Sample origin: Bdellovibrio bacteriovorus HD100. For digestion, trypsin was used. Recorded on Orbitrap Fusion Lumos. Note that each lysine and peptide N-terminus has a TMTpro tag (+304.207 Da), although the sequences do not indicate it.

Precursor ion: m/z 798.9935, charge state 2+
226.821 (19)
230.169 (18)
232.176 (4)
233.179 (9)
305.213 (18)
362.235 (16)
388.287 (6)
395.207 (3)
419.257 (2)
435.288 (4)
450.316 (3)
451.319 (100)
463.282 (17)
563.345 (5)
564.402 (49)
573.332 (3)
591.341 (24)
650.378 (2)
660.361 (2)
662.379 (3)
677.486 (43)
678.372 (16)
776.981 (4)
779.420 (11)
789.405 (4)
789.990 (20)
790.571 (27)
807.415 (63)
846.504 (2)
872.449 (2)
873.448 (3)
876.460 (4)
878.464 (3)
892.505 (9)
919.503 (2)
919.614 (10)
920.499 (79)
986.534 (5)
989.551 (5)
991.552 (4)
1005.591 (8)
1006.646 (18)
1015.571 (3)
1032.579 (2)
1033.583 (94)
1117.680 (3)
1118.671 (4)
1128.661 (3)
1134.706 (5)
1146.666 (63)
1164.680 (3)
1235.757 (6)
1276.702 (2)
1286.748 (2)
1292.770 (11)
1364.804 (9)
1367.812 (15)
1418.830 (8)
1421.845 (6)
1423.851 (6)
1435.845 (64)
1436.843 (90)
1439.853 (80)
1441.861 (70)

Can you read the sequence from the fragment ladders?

The 2+ precursor at m/z 798.9935 corresponds to a neutral mass of 1595.972 Da.

From a start of water plus a proton (19.018), the y ions read from the C-terminal end:
y1 451.319: +432.301 = K(+304.21)
y2 564.402: +113.083 = L/I
y3 677.486: +113.084 = L/I
y4 790.571: +113.085 = L/I
y5 919.614: +129.043 = E
y6 1006.646: +87.032 = S
y7 1134.706: +128.060 = Q
y8 1235.757: +101.051 = T
Final y -> MH+: 361.22 = G with the terminal +304.21

Here is the b series, read from the N-terminus and starting from a proton (1.007):
b1 362.235: +361.228 = G with the terminal +304.21
b2 463.282: +101.047 = T
b3 591.341: +128.059 = Q
b4 678.372: +87.031 = S
b5 807.415: +129.043 = E
b6 920.499: +113.084 = L/I
b7 1033.583: +113.084 = L/I
b8 1146.666: +113.083 = L/I
Taking water and the last b ion from MH+ leaves 432.30 = K(+304.21)

The peptide comes out as GTQSELLIK, calculated mass 1595.974 Da. Telling L from I takes more than these masses.

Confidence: confident
Peak labels: y1 at 451.319 | b7 at 1033.583 | b6 at 920.499 | b8 at 1146.666 | b5 at 807.415 | y2 at 564.402 | y3 at 677.486 | y4 at 790.571 | b3 at 591.341 | parent-H2O^2 at 789.990 | y6 at 1006.646 | whole tag at 305.213 | b2 at 463.282 | b1 at 362.235 | b4 at 678.372 | a5 at 779.420 | y5 at 919.614 | a6 at 892.505 | a7 at 1005.591 | y8 at 1235.757 | y7 at 1134.706 | a3 at 563.345 | a8 at 1118.671 | b5-H2O at 789.405 | a2 at 435.288 | b7-H2O at 1015.571 | b8-H2O at 1128.661 | b3-H2O at 573.332 | y7-NH3 at 1117.680 | a4 at 650.378 | b4-H2O at 660.361